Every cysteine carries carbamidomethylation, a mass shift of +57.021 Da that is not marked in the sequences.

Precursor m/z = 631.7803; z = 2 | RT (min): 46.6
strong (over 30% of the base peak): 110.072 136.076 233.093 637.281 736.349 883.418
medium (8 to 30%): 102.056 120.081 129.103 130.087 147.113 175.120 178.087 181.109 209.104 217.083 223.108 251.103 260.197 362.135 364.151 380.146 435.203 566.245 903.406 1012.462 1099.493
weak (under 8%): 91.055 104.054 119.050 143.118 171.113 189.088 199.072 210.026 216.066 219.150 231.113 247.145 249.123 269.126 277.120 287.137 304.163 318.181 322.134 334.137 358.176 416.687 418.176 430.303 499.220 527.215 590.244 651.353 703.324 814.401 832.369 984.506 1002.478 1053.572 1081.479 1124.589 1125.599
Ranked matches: {"YSEFVAMMER": "99%"}
Elemental formula: C55H83N13O17S2
Calculated mass: 1261.5471 Da
Precursor error: -0.9 ppm
Backbone bonds with an ion: 9 of 9
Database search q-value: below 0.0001
Protein match: phosphoadenylyl-sulfate reductase (thioredoxin) (FG08528.1, V6RS91)
Position in protein: 288-297
Annotation: 136.076 -> Imm-Y, 637.281 -> y5, 736.349 -> y6, 883.418 -> y7, 233.093 -> b2-H2O, 223.108 -> a2, 1012.462 -> y8, 1099.493 -> y9, 175.120 -> y1, 566.245 -> y4, 362.135 -> b3-H2O, 102.056 -> Imm-E, 120.081 -> Imm-F, 251.103 -> b2, 364.151 -> internal SEF, 380.146 -> b3, 435.203 -> y3, 217.083 -> internal SE, 143.118 -> internal VA-CO, 499.220 -> a4, 199.072 -> internal SE-H2O, 277.120 -> internal EF, 249.123 -> internal EF-CO, 418.176 -> y3-NH3, 219.150 -> internal FV-CO, 287.137 -> y2-NH3, 189.088 -> internal SE-CO, 527.215 -> b4, 171.113 -> internal VA, 304.163 -> y2, 1081.479 -> y9-H2O, 318.181 -> internal FVA, 104.054 -> Imm-M, 247.145 -> internal FV

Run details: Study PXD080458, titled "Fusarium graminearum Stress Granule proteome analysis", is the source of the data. Origin (species): Fusarium graminearum. The sample: extract: stress granule-enriched fraction. The protease used was trypsin. Instrument: Q Exactive.